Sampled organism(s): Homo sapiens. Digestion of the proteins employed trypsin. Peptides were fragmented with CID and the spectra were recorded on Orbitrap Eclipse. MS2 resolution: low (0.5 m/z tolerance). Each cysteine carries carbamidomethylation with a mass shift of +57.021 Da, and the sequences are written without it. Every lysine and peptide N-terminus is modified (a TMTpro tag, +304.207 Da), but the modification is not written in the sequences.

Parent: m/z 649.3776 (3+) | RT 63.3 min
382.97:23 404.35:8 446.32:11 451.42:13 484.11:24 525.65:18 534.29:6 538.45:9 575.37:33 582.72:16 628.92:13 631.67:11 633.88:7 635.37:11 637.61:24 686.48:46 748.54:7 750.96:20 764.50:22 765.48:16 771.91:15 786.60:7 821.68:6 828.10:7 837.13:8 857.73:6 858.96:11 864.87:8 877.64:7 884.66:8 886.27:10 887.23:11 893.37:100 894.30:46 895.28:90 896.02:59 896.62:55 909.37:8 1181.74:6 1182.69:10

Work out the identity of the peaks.
404.35 -> b1 | 446.32 -> y4 | 575.37 -> y5 | 628.92 -> b6²⁺ | 635.37 -> y8²⁺ | 686.48 -> b7²⁺ | 750.96 -> b8²⁺ | 771.91 -> y11²⁺ | 786.60 -> b9²⁺ | 828.10 -> b10-H2O²⁺ | 837.13 -> b10²⁺ | 877.64 -> b11-H2O²⁺

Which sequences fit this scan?
VSSVFKDEATVR
ID confidence: 99%